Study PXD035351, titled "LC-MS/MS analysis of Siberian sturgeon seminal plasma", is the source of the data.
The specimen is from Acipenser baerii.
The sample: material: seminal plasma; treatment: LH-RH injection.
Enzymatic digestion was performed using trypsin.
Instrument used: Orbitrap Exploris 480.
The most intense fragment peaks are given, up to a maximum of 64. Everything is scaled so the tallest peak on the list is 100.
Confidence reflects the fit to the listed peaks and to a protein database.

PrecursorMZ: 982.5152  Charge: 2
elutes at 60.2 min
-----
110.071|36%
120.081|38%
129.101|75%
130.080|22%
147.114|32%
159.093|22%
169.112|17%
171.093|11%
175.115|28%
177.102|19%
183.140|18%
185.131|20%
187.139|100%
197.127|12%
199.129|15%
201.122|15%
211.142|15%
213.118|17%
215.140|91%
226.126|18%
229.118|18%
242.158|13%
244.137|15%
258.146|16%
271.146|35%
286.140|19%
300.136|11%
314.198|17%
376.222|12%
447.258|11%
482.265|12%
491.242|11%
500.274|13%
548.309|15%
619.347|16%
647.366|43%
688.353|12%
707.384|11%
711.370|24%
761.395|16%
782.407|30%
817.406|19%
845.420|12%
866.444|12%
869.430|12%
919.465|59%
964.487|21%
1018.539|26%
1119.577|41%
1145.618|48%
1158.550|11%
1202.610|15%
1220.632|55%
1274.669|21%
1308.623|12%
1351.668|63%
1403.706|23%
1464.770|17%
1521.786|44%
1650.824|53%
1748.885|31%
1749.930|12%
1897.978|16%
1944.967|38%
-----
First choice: TIVEGLMTTVHAYTATQK
Reliability: confident, 99%
Other candidates: none found
Modifications: none
Calculated monoisotopic mass: 1963.0085 Da
Explained intensity: 47%
Bond coverage: 15 of 17
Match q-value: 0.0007
Residues the ladder does not order: T1-I2, T16-Q17
What each peak is: b2 = 215.14 | y12 = 1351.67 | y8 = 919.47 | y11 = 1220.63 | y15 = 1650.82 | y14 = 1521.79 | y10 = 1119.58 | Imm-H = 110.07 | y1 = 147.11 | y7 = 782.41 | y9 = 1018.54 | y6 = 711.37 | internal VEG = 286.14 | y15-NH3++ = 817.41 | internal VE = 229.12 | y13 = 1464.77 | y14++ = 761.40 | y2-NH3 = 258.15 | internal TV = 201.12 | y5 = 548.31 | y11-H2O = 1202.61 | b5 = 500.27 | y3 = 376.22 | b2-H2O = 197.13 | b5-H2O = 482.27 | y16-H2O++ = 866.44 | y4 = 447.26